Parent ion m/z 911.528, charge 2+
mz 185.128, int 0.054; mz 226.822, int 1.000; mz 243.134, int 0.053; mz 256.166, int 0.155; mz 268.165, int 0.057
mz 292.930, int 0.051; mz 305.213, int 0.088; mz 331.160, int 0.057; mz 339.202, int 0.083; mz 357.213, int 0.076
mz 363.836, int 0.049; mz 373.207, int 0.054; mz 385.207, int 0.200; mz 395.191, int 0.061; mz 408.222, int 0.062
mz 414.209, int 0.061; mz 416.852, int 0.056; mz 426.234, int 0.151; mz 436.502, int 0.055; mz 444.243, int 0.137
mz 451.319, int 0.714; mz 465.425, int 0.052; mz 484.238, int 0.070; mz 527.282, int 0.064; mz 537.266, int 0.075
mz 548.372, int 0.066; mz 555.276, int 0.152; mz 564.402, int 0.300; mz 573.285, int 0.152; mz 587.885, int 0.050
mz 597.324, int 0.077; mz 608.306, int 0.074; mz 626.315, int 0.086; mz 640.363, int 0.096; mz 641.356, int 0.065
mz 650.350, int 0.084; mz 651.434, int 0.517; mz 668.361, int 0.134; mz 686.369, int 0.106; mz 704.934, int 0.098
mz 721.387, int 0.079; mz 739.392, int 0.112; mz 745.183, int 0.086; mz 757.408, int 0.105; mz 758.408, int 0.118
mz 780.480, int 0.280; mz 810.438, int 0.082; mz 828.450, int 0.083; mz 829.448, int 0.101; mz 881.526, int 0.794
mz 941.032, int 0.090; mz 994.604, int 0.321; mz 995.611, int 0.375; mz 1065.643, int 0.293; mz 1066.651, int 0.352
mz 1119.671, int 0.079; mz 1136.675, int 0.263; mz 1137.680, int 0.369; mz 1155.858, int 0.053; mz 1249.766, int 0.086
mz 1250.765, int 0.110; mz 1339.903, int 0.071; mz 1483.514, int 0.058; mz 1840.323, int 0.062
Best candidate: AALESTLAAITESLK[+304.2071]
Est. probability: 99%
PTMs: a TMTpro tag on K15 | Elemental formula: C74[13C]7H141N17[15N]2O27 | Share of listed intensity explained: 64% | Cleavages seen: 11 of 14 | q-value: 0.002 | Observed mass: 1821.041 Da
Peak annotations:
- y(1), 451.319
- y(2), 564.402
- y(3), 651.434
- y(4), 780.480
- y(5), 881.526
- y(6), 994.604
- y(7), 1065.643
- y(8), 1136.675
- y(9), 1249.766
- b(3), 256.166
- b(4), 385.207
- b(6), 573.285
- b(7), 686.369
- b(8), 757.408
- b(9), 828.450
- b(6)-H2O, 555.276
- b(7)-H2O, 668.361
- b(8)-H2O, 739.392
- b(9)-H2O, 810.438
- a(4), 357.213
- int. AL, 185.128
- int. LE, 243.134
- int. STLA, 373.207
- intact tag, 305.213
- y(6) iso1, 995.611
- y(7) iso1, 1066.651
- y(8) iso1, 1137.680
- y(9) iso1, 1250.765

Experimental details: The peptides result from digestion with trypsin. Which instrument? Orbitrap Fusion Lumos.